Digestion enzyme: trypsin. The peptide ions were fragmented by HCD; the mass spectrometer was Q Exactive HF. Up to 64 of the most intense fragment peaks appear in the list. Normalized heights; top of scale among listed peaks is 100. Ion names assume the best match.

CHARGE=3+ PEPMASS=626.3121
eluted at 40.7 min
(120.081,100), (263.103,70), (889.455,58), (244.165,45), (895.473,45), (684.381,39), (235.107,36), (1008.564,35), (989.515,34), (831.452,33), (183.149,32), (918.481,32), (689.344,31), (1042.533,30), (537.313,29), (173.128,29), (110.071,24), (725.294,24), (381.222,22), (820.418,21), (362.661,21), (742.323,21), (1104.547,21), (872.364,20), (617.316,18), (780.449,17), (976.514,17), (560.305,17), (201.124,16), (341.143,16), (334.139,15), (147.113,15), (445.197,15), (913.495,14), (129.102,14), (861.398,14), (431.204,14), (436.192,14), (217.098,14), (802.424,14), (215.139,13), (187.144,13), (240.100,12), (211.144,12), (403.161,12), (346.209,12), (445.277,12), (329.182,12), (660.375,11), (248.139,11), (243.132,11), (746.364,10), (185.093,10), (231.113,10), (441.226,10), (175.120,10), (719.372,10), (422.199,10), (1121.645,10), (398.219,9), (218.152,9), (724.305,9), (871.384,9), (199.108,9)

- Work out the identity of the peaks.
  147.113 y1 | 218.152 y2 | 346.209 y3 | 445.277 y4 | 560.305 y5 | 689.344 y6 | 802.424 y7 | 889.455 y8 | 742.323 b6 | 445.197 b7++ | 129.102 y1-H2O | 201.124 y2-NH3 | 329.182 y3-NH3 | 724.305 b6-H2O | 725.294 b6-NH3 | 362.661 b6-H2O++ | 871.384 b7-H2O | 872.364 b7-NH3 | 436.192 b7-H2O++ | 110.071 immonium H | 120.081 immonium F

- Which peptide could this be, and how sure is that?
  QTNHFNFVSLEDVQAK
P(correct): 0.99